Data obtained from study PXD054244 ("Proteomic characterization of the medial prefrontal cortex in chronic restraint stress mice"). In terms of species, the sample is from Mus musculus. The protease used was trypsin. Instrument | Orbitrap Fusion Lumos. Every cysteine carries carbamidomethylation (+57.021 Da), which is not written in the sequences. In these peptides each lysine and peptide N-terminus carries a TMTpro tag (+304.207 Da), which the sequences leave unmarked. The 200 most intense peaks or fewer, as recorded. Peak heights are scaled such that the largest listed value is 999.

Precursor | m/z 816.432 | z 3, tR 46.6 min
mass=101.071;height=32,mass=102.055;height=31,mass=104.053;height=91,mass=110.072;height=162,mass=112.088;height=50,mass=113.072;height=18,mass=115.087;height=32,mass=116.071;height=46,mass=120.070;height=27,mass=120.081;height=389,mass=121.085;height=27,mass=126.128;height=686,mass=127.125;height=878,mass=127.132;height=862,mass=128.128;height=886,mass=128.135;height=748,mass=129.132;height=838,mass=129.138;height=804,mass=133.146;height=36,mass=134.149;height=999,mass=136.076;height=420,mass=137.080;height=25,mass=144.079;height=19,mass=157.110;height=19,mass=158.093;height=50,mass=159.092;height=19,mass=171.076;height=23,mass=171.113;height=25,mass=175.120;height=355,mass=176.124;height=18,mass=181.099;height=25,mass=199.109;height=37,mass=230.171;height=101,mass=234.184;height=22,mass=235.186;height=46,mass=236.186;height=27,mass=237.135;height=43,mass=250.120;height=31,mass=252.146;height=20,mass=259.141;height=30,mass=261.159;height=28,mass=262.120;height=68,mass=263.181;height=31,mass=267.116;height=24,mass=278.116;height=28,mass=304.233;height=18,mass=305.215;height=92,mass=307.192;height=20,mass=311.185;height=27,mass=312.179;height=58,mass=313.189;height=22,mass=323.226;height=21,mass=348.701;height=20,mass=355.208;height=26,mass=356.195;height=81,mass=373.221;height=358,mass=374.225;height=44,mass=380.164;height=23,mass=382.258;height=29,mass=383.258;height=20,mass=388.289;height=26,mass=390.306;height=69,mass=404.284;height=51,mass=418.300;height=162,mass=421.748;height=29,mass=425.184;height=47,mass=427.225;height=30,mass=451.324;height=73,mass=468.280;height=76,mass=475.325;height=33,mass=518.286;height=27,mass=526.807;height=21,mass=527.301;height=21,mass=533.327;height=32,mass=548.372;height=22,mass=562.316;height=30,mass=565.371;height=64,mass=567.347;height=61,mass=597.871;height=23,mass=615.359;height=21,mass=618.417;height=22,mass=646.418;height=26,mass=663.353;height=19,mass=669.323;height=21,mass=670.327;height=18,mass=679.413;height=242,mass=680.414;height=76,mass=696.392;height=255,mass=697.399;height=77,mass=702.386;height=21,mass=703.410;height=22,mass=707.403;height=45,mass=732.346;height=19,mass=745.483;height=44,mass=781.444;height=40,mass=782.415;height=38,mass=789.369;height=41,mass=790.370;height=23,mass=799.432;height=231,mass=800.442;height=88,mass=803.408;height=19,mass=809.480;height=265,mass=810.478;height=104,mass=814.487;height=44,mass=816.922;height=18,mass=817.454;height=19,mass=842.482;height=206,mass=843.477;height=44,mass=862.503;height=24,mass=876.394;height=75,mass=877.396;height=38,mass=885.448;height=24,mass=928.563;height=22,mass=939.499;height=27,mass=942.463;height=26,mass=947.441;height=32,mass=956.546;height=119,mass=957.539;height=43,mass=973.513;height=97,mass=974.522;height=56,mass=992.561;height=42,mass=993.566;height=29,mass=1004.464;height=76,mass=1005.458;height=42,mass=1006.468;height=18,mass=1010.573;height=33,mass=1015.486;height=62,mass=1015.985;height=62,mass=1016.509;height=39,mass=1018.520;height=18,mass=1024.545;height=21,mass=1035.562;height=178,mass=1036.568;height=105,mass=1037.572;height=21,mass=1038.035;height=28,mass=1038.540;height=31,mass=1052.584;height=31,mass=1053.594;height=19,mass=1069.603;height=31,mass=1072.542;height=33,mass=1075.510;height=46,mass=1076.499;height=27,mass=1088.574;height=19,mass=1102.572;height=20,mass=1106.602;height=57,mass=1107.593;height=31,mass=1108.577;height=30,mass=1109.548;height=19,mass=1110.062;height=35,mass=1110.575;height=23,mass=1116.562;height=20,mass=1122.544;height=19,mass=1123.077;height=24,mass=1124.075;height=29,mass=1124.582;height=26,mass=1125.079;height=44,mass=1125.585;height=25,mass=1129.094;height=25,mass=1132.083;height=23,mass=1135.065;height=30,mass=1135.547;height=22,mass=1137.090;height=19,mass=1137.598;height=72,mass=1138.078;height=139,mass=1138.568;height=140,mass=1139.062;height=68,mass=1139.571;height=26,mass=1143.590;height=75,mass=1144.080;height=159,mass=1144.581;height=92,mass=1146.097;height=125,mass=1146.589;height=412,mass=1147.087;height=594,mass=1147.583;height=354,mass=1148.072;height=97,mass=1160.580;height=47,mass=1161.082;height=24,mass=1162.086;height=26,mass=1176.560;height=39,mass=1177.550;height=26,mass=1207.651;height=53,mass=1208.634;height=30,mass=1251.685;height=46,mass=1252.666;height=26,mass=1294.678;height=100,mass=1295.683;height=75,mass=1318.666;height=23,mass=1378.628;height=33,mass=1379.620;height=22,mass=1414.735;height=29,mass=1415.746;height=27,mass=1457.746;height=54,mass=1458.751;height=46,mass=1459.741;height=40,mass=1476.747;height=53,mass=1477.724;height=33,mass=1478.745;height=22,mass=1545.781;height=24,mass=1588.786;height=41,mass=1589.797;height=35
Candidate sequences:
1) LFNYMYSTAPRPSLEPTR - 0.99
Mods: only the fixed ones | Chemical formula: C105[13C]7H172N26[15N]2O31S | Theoretical neutral mass: 2446.2640 Da | Protein: [Pyruvate dehydrogenase (acetyl-transferring)] kinase isozyme 3, mitochondrial (Pdk3, Q922H2) | Residues: 300-317 | Protein's organism: Mus musculus | Measured neutral mass: 2446.274 Da
Annotation:
* 175.120 = y1
* 373.221 = y3
* 702.386 = y6
* 799.432 = y7
* 1052.584 = y9
* 562.316 = y10²⁺
* 803.408 = y14²⁺
* 1015.486 = y17²⁺
* 418.300 = b1
* 565.371 = b2
* 679.413 = b3
* 842.482 = b4
* 973.513 = b5
* 1038.035 = b15²⁺
* 1137.090 = b17²⁺
* 157.110 = y1-H2O
* 158.093 = y1-NH3
* 259.141 = y2-NH3
* 355.208 = y3-H2O
* 356.195 = y3-NH3
* 782.415 = y7-NH3
* 1035.562 = y9-NH3
* 518.286 = y9-NH3²⁺
* 1106.602 = y10-NH3
* 1207.651 = y11-NH3
* 1294.678 = y12-NH3
* 1457.746 = y13-NH3
* 1588.786 = y14-NH3
* 390.306 = a1
* 171.113 = PT-CO internal
* 181.099 = PT-H2O internal
* 199.109 = PT internal
* 250.120 = NY-CO internal
* 262.120 = FN internal
* 278.116 = NY internal
* 425.184 = FNY internal
* 102.055 = E immonium
* 104.053 = M immonium
* 112.088 = R-NH3 immonium
* 120.081 = F immonium
* 136.076 = Y immonium
* 305.215 = intact tag
* 126.128 = reporter ion
* 127.125 = reporter ion
* 127.132 = reporter ion
* 128.128 = reporter ion
* 128.135 = reporter ion
* 129.132 = reporter ion
* 129.138 = reporter ion
* 133.146 = reporter ion
* 134.149 = reporter ion
* 121.085 = F immonium M+1
* 137.080 = Y immonium M+1
* 176.124 = y1 M+1
* 374.225 = y3 M+1
* 680.414 = b3 M+1
* 800.442 = y7 M+1
* 974.522 = b5 M+1
* 1015.985 = y17²⁺ M+1
* 1036.568 = y9-NH3 M+1
* 1037.572 = y9-NH3 M+2
* 1038.540 = b15²⁺ M+1
* 1053.594 = y9 M+1
* 1295.683 = y12-NH3 M+1
* 1458.751 = y13-NH3 M+1
* 1589.797 = y14-NH3 M+1